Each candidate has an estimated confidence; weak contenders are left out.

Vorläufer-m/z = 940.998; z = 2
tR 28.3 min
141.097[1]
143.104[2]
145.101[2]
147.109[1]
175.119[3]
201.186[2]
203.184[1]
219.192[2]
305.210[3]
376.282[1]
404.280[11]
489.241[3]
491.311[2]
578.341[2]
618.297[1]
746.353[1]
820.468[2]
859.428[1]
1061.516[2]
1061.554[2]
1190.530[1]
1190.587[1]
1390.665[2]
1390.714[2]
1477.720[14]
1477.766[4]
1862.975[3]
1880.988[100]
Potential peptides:
1. [iTRAQ8plex]-VSSLETTLQEANER	99%
Modifications: an iTRAQ 8-plex tag on the N-terminus
Intensity explained: 86%
Stretches of unproven order: Q9-E10, A11-E13
Assignments: y1 at 175.119 | y4 at 489.241 | y6 at 746.353 | y7 at 859.428 | y9 at 1061.516 | y10 at 1190.587 | y12 at 1390.665 | y13 at 1477.720 | b1 at 404.280 | b2 at 491.311 | b3 at 578.341 | b5 at 820.468 | a1 at 376.282 | p at 1880.988 | whole tag at 305.210

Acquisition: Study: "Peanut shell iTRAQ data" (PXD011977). Source organism: Arachis hypogaea. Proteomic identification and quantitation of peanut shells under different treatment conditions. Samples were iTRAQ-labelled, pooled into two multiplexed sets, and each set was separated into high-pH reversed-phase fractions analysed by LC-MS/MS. Sample conditions: run type: fraction series; material: shell; extract: high-pH reversed-phase peptide fraction; itraq channels: mixed treatment conditions. Proteins were subjected to digestion with trypsin. What were the spectra measured on? TripleTOF 5600.